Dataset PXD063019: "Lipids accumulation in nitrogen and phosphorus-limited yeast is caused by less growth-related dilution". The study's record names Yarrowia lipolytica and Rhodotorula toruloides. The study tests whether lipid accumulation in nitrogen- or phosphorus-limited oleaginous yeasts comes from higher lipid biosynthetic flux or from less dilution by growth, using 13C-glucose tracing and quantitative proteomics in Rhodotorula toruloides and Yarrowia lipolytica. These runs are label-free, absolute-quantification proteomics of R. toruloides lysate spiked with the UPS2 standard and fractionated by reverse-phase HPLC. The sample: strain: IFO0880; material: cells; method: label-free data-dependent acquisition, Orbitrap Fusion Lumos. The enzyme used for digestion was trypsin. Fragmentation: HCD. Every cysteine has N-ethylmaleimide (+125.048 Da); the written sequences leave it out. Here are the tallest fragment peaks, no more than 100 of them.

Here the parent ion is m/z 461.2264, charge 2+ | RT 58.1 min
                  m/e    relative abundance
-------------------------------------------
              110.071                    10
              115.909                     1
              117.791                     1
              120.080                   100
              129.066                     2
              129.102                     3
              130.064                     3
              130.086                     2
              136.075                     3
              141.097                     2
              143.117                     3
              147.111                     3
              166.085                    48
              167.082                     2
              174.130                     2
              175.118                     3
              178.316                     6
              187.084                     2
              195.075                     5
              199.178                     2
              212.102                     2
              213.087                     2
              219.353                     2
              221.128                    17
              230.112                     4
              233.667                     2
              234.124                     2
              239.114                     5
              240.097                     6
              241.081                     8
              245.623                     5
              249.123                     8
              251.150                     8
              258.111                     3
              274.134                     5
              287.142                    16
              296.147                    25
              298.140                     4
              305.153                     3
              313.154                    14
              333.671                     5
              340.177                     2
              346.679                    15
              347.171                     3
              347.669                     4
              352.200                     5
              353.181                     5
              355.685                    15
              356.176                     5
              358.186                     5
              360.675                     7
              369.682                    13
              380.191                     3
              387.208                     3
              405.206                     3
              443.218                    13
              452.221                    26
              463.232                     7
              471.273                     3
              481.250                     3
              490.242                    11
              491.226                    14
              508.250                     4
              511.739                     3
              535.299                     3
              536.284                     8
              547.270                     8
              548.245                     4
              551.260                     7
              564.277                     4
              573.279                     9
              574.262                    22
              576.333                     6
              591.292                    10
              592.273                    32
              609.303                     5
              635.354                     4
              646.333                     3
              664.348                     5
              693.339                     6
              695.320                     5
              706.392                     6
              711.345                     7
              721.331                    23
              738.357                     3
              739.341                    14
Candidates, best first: {"QEIHTFF": "high, 95%"}
PTMs: none; Precursor mass error: -1.1 ppm; Share of listed intensity explained: 59%; Bond coverage: 5 of 6; Specificity: one end was not made by the enzyme
Fragment annotation: 120.08: imm F, 166.09: y1, 592.27: b5-NH3, 452.22: parent-H2O^2, 296.15: b5-H2O^2, 221.13: int(TF-CO), 491.23: b4-NH3, 313.15: y2, 739.34: b6-NH3, 369.68: b6-H2O^2, 490.24: b4-H2O, 591.29: b5-H2O, 110.07: imm H, 241.08: b2-NH3, 249.12: int(TF), 251.15: int(IH), 551.26: y4, 240.10: b2-H2O, 239.11: int(HT), 664.35: y5, 353.18: b3-H2O, 609.30: b5, 352.20: int(IHT), 245.62: b4-H2O^2, 508.25: b4, 230.11: a2, 646.33: y5-H2O, 305.15: b5^2, 738.36: b6-H2O, 380.19: int(EIH), 258.11: b2